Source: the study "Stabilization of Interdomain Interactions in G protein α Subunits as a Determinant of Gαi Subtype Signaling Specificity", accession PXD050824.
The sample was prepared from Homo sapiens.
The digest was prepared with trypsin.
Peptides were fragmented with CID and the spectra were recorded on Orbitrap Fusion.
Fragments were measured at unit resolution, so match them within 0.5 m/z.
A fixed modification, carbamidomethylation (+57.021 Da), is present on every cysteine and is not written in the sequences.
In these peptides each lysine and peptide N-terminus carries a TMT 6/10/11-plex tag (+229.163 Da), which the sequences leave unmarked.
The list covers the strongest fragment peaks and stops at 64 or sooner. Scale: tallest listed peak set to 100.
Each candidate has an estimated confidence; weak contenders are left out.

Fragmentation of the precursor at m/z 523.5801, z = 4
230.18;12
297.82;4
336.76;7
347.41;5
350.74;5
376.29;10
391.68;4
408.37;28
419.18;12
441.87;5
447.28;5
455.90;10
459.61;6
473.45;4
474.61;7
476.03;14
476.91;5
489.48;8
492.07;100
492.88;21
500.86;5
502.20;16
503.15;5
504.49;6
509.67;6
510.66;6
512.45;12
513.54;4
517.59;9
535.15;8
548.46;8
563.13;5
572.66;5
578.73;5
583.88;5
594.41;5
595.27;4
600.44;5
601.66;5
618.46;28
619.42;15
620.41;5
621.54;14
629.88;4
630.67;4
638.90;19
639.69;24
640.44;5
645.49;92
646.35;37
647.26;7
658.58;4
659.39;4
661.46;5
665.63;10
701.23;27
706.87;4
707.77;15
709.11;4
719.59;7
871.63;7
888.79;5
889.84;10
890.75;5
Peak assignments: 492.07 -> b_6 3+, 408.37 -> b_3 2+, 618.46 -> y_3, 638.90 -> y_6 2+, 619.42 -> y_3 iso1, 376.29 -> y_1, 489.48 -> y_2, 600.44 -> y_3-H2O
ID: LKDKWDELK (confidence 95%)
Modified residues: only the fixed ones
Elemental formula: C86[13C]16H167N17[15N]4O24
Theoretical neutral mass: 2090.2911 Da
Precursor mass error: +0.1 ppm
Bonds covered: 4 of 8
Protein's organism: Homo sapiens
Measured neutral mass: 2090.291 Da
Stretches of unproven order: L1-D3, K4-D6